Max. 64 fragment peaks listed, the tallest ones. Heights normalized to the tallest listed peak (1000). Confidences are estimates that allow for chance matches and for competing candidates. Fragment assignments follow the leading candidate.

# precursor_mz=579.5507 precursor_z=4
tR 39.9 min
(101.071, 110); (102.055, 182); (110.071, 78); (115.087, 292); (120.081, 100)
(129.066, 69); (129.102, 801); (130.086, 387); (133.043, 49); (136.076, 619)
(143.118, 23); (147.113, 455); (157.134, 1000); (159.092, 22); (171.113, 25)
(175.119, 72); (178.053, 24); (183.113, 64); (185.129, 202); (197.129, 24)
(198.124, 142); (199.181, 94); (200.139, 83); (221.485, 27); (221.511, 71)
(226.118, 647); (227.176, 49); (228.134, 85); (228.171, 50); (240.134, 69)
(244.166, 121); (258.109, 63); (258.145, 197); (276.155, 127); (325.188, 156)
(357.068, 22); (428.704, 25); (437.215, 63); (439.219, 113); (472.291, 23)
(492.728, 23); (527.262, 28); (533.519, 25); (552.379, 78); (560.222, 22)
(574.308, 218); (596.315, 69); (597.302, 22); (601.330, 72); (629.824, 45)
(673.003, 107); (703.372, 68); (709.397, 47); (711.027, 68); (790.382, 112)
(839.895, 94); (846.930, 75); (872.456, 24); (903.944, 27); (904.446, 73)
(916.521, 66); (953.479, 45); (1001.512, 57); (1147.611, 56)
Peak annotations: 147.113 [y(1)]; 276.155 [y(2)]; 439.219 [y(3)]; 1147.611 [y(9)]; 574.308 [y(9)^2+]; 839.895 [y(13)^2+]; 903.944 [y(14)^2+]; 953.479 [y(15)^2+]; 711.027 [y(17)^3+]; 533.519 [y(17)^4+]; 185.129 [b(2)]; 129.102 [y(1)-H2O]; 130.086 [y(1)-NH3]; 258.145 [y(2)-H2O]; 629.824 [y(10)-NH3^2+]; 157.134 [a(2)]; 198.124 [int PQ-CO]; 200.139 [int QV-CO]; 226.118 [int PQ]; 228.134 [int QV]; 228.171 [int VK]; 258.109 [int EQ]; 325.188 [int PQV]; 596.315 [int PNRVE]; 709.397 [int PNRVEI]; 101.071 [imm(Q)]; 102.055 [imm(E)]; 133.043 [imm(C(cam))]; 136.076 [imm(Y)]
Assignment: AIPQVKC(+57.02)NEQPNRVEIYEK [0.90]
Monoisotopic mass: 2314.1740 Da | Bonds covered: 8 of 18 | Measured neutral mass: 2314.174 Da

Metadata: This one is from Homo sapiens. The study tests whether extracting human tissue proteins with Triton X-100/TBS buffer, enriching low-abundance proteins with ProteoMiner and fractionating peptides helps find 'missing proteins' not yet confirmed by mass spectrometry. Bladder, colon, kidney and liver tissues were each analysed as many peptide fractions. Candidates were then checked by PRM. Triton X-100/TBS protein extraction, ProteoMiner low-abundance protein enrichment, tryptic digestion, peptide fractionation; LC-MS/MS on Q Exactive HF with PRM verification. Recorded for this sample: material: colon tissue; method: LC-MS/MS, Q Exactive HF. The protease here was trypsin. Fragment ions were generated by HCD.